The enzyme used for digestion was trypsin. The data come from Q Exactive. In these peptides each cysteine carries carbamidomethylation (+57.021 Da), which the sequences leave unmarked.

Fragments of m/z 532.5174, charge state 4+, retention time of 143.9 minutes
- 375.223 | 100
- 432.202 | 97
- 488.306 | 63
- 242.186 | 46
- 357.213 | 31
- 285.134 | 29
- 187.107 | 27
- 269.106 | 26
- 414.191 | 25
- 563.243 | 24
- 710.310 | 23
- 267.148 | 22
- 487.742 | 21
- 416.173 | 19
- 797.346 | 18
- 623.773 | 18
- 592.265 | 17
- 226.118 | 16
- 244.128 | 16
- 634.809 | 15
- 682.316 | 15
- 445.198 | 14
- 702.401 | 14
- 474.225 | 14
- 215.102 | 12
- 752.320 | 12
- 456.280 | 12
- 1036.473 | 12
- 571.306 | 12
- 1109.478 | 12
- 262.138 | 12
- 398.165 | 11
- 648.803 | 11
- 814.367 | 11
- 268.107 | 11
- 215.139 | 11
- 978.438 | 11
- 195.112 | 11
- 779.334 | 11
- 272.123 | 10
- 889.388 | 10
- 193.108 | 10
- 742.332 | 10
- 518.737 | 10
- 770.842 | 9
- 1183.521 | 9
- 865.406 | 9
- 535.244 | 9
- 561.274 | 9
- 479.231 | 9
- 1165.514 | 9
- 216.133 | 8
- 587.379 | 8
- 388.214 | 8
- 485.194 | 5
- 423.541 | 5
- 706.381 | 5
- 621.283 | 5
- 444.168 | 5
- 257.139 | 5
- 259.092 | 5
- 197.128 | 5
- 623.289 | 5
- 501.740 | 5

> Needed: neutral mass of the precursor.
The expression (m/z − 1.00728) × 4 evaluates to 2126.040 Da.

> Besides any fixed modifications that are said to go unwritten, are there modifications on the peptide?
Negative.

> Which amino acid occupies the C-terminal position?
The residue is leucine or isoleucine (L/I).

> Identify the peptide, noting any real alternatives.
FFHMFSKEELEDVIKDI
Chance of being right: 0.98

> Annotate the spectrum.
187.11 [int DV-CO]; 215.10 [int DV]; 216.13 [int SK]; 242.19 [int IK]; 244.13 [int KD]; 257.14 [int FH-CO]; 259.09 [int EE]; 267.15 [a2+]; 269.11 [int HM]; 285.13 [int FH]; 357.21 [y3-H2O+]; 375.22 [y3+]; 414.19 [b3-H2O+]; 416.17 [int FHM]; 432.20 [b3+]; 456.28 [int DVIK]; 488.31 [y4+]; 518.74 [b8-H2O++]; 535.24 [a4+]; 563.24 [b4+]; 587.38 [y5+]; 592.27 [b9++]; 648.80 [b10++]; 682.32 [a5+]; 702.40 [y6+]; 710.31 [b5+]; 770.84 [b12++]; 779.33 [b6-H2O+]; 797.35 [b6+]; 1036.47 [b8-H2O+]; 1165.51 [b9-H2O+]; 1183.52 [b9+]

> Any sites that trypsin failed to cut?
Missed cleavage count: 2; located after K7 and K15.

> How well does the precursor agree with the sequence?
The theoretical value, m/z 532.5171, yields a relative error of +0.5 ppm.

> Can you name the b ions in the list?
b3, b4, b5, b6, b9, b10 and b12.